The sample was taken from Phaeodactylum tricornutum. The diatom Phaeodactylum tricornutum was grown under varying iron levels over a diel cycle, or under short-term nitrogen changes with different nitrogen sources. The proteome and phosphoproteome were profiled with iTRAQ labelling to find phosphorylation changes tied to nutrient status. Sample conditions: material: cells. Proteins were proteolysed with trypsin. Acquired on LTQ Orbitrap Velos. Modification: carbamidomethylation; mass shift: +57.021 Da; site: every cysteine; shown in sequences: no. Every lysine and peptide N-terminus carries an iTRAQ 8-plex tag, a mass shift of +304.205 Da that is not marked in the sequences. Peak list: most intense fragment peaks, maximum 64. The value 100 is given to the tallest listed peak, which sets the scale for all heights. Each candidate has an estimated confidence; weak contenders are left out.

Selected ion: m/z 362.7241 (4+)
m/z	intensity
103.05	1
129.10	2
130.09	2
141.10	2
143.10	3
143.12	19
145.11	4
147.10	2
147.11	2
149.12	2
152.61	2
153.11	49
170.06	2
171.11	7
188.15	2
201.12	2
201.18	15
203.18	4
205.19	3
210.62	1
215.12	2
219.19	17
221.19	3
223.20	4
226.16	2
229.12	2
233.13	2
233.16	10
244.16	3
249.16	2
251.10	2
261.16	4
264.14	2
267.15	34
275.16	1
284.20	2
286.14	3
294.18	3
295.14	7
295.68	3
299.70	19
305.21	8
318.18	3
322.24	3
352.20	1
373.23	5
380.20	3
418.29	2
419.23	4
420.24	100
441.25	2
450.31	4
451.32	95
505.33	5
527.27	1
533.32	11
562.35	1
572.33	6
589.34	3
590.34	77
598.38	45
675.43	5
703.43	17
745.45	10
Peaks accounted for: 451.32 -> y1 +K | 226.16 -> y1^2 | 598.38 -> y2 +F | 299.70 -> y2^2 | 745.45 -> y3 +F | 373.23 -> y3^2 | 420.24 -> b1 +D | 533.32 -> b2 +L | 590.34 -> b3 +G | 703.43 -> b4 +L | 572.33 -> b3-H2O | 505.33 -> a2 | 562.35 -> a3 | 675.43 -> a4 | 143.12 -> internal-LG-CO | 171.11 -> internal-LG | 233.16 -> internal-LF-CO | 261.16 -> internal-LF | 267.15 -> internal-FF-CO | 284.20 -> internal-LGL | 295.14 -> internal-FF | 318.18 -> internal-GLF | 305.21 -> cleaved tag
Peptide call: DLGLFFK
Confidence: 0.99
Modified residues: only the fixed ones | Molecular formula: C56[13C]14H110N14[15N]2O16 | Theoretical neutral mass: 1446.8696 Da | Backbone bonds with an ion: 6 of 6 | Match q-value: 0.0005 | Source protein: Uncharacterized protein (PHATRDRAFT_46187, B7G0C7) | Position in protein: 235-241 | Taxon: Phaeodactylum tricornutum | Residues whose order the peaks leave open: none